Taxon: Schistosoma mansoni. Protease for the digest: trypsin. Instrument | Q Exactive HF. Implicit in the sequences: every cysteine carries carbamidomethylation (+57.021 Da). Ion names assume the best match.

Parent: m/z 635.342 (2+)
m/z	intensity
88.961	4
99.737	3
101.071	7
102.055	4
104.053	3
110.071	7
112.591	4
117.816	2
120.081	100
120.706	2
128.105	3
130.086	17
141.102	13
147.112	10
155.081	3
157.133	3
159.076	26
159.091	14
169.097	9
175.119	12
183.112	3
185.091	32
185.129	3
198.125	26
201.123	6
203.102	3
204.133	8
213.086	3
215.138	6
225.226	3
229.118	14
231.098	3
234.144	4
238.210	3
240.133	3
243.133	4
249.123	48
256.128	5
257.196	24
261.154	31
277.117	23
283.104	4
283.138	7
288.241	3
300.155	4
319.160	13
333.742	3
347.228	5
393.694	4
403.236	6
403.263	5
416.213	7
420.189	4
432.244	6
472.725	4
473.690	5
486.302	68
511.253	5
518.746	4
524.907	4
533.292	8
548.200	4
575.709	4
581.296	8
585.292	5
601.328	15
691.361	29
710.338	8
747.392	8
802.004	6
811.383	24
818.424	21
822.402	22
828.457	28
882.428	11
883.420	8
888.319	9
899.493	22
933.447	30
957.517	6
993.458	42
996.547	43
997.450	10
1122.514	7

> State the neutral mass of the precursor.
1268.669 Da. Working: subtract the proton mass 1.00728 from the m/z, then multiply by 2.

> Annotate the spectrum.
175.12	y1
185.09	b2-H2O
203.10	b2
240.13	APA internal
256.13	b3-H2O
283.14	PAN internal
486.30	y4
511.25	PANID internal
601.33	y5
828.46	y7
899.49	y8
996.55	y9

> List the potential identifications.
  TTAPANIDPTIR 0.99
Likely co-fragmented peptide: FEGNMGTTLGDK [z=2] - y1 147.11, b2 277.12, y3 319.16, y4 432.24, y5 533.29, y7 691.36, y8 822.40, y11 1122.51